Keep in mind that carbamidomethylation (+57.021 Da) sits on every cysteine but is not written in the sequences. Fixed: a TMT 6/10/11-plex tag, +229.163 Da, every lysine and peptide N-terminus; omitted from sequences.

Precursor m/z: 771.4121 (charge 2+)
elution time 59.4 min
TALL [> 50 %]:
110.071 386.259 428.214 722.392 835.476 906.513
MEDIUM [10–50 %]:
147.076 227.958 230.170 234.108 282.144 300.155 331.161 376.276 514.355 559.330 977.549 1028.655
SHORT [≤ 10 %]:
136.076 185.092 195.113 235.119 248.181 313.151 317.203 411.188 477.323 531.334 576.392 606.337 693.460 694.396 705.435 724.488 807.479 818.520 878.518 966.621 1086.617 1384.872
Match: SLEYIAAHPPSQ
Confidence: 0.99
Formula: C67[13C]4H109N16[15N]O21
Mass error: +0.5 ppm
Bond coverage: 10 of 11
Protein: Cuticular protein 47Eg (Cpr47Eg, Q7JZV0)
Location: 106-117
Measured neutral mass: 1540.810 Da
Fragment matches: [(110.071, "H immonium"), (136.076, "Y immonium"), (147.076, "y1"), (185.092, "int(PS)"), (195.113, "int(PP)"), (230.170, "intact tag"), (234.108, "y2"), (235.119, "int(HP)"), (282.144, "int(PPS)"), (313.151, "y3-H2O"), (317.203, "b1"), (331.161, "y3"), (411.188, "y4-NH3"), (428.214, "y4"), (531.334, "a3"), (559.330, "b3"), (606.337, "b9++"), (694.396, "a4"), (722.392, "b4"), (807.479, "a5"), (835.476, "b5"), (878.518, "a6"), (906.513, "b6"), (977.549, "b7")]

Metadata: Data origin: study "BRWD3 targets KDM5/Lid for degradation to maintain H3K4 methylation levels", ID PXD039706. Sample from Drosophila melanogaster. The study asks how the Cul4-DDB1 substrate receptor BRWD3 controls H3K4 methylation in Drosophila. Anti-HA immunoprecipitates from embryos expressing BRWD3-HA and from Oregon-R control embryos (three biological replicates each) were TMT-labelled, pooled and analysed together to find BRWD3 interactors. Sample conditions: material: embryos; time: 18-24 h after egg laying; extract: anti-HA immunoprecipitation; mixed conditions: BRWD3-HA IP and Oregon-R control IP, 3 replicates each. Protease used: trypsin. Instrument: Orbitrap Fusion (fragmentation by HCD).